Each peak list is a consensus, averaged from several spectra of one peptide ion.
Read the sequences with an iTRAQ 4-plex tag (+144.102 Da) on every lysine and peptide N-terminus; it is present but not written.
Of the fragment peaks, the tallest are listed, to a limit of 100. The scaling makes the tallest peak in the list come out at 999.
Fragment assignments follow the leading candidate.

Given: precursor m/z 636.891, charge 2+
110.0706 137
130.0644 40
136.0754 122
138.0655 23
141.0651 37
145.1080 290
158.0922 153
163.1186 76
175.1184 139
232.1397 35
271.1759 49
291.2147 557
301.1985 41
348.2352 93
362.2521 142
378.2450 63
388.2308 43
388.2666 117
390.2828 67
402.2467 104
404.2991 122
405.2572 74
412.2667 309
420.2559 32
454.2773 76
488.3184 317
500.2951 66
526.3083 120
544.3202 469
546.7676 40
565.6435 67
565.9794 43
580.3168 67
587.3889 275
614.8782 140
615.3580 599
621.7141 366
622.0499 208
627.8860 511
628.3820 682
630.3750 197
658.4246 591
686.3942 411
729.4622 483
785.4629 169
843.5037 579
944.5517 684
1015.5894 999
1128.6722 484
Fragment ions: 145.1080 -> cleaved tag, 158.0922 -> y1-NH3, 175.1184 -> y1, 271.1759 -> y2-NH3, 412.2667 -> b3-H2O, 488.3184 -> y4, 526.3083 -> b4-H2O, 544.3202 -> b4, 587.3889 -> y5, 615.3580 -> b5, 627.8860 -> precursor-H2O²⁺, 628.3820 -> precursor-NH3²⁺, 658.4246 -> y6, 686.3942 -> b6, 729.4622 -> y7, 785.4629 -> b7, 843.5037 -> y8, 944.5517 -> y9, 1015.5894 -> y10
Interpretation: LATNAAVTVLR
How sure: very strong
Modifications: only the fixed ones | Chemical formula: C53[13C]3H101N16[15N]O16 | Calculated mass: 1271.7683 Da | Intensity explained: 68% | Stretches of unproven order: T8-L10

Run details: This one is from Plasmodium falciparum. Ion dissociation was performed by HCD.